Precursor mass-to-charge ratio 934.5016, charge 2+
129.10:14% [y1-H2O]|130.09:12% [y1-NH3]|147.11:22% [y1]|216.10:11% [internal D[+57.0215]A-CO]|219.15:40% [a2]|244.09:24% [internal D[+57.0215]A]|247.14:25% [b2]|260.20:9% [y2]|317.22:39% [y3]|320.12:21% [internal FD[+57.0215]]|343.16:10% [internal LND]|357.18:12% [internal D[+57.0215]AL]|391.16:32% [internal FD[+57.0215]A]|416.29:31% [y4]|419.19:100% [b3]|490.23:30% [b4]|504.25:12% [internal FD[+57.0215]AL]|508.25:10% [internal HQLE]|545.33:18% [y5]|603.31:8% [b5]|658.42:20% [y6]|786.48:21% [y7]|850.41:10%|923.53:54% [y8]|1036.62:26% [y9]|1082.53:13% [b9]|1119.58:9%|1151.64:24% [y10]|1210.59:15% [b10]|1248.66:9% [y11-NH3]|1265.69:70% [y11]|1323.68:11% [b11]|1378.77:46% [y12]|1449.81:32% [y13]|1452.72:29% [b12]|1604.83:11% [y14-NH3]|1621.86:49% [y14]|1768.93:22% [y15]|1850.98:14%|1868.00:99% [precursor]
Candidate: VFD[+57.0215]ALNDIHQLEVGIK
ID confidence: fairly confident, 90%
Modified residues: carbamidomethylation on D3
Theoretical neutral mass: 1866.9840 Da
Precursor error: +2.5 ppm
Protein match: Pyruvate carboxylase (SMACR_05967, A0A8S8ZUM7)
Organism: Sordaria macrospora
Observed mass: 1866.989 Da
Order not fixed by the main ion series: none

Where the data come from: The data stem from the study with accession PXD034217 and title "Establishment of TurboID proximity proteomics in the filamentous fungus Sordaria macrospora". Origin (species): Sordaria macrospora. The sample: material: mycelium; medium: Sordaria Westergaard's medium with 50 nM biotin and 40 mg/L arginine; time: 4 days growth; treatment: biotin boost 10 µM, 30 min; extract: biotin affinity purification (Strep-Tactin). The protease used was trypsin. Note that the instrument was Q Exactive HF. Peaks come from MaxQuant's processed lists, in which most multiply charged fragments are given as 1+.